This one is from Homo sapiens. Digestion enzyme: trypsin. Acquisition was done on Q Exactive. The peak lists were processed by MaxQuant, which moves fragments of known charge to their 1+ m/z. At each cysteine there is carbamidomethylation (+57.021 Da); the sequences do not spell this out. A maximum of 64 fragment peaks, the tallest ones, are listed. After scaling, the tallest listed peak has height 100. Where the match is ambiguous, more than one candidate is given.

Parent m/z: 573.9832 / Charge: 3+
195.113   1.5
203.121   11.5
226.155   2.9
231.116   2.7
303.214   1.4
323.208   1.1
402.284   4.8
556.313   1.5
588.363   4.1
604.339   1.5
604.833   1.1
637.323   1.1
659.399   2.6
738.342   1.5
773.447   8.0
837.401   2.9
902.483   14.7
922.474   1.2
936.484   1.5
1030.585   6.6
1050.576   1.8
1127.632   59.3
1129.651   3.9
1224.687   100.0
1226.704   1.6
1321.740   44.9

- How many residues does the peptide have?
  The peptide has 15 residues.

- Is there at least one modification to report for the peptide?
  Nope.

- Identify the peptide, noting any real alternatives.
  VMPAPPPKENAWVKR
Probability: 99%

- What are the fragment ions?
  195.113 [int. PP]; 203.121 [a2]; 226.155 [int. PK]; 231.116 [b2]; 303.214 [y2]; 323.208 [int. PPK]; 402.284 [y3]; 588.363 [y4]; 604.339 [y10-NH3++]; 659.399 [y5]; 773.447 [y6]; 902.483 [y7]; 1030.585 [y8]; 1127.632 [y9]; 1224.687 [y10]; 1321.740 [y11]

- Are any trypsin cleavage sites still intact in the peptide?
  Missed cleavage count: 2; located after K8 and K14.

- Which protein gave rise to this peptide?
  Eukaryotic translation initiation factor 4B (EIF4B, P23588), residues 473 to 487.